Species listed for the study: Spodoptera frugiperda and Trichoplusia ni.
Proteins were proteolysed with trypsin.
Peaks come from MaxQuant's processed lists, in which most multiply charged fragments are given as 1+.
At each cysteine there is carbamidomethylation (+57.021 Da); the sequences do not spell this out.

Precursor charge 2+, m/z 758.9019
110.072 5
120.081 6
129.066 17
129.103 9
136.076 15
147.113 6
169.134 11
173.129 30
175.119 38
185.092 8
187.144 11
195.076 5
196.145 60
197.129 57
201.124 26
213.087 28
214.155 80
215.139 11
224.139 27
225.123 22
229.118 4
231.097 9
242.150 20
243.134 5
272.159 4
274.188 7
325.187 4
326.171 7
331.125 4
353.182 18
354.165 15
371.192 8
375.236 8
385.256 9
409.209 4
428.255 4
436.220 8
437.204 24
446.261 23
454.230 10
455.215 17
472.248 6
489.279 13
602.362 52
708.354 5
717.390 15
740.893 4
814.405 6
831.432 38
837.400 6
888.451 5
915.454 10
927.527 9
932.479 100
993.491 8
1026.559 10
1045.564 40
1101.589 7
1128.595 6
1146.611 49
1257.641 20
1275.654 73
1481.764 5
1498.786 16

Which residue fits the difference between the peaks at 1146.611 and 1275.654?
The difference is 129.043, which corresponds to glutamate (E), residue mass 129.043.

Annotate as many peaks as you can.
175.119 is y1, 274.188 is y2, 375.236 is y3, 489.279 is y4, 602.362 is y5, 717.390 is y6, 831.432 is y7, 932.479 is y8, 1045.564 is y9, 1146.611 is y10, 1275.654 is y11, 242.150 is b2, 371.192 is b3, 814.405 is y7-NH3, 1128.595 is y10-H2O, 1257.641 is y11-H2O, 224.139 is b2-H2O, 225.123 is b2-NH3, 353.182 is b3-H2O, 354.165 is b3-NH3, 454.230 is b4-H2O, 455.215 is b4-NH3, 214.155 is a2, 173.129 is internal-TV-CO, 187.144 is internal-TL-CO, 197.129 is internal-TL-H2O, 201.124 is internal-TV, 213.087 is internal-ET-H2O, 215.139 is internal-TL, 229.118 is internal-DL, 231.097 is internal-ET, 243.134 is internal-IE, 331.125 is internal-TND

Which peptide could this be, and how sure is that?
QIETLTNDLNTVR (near certain)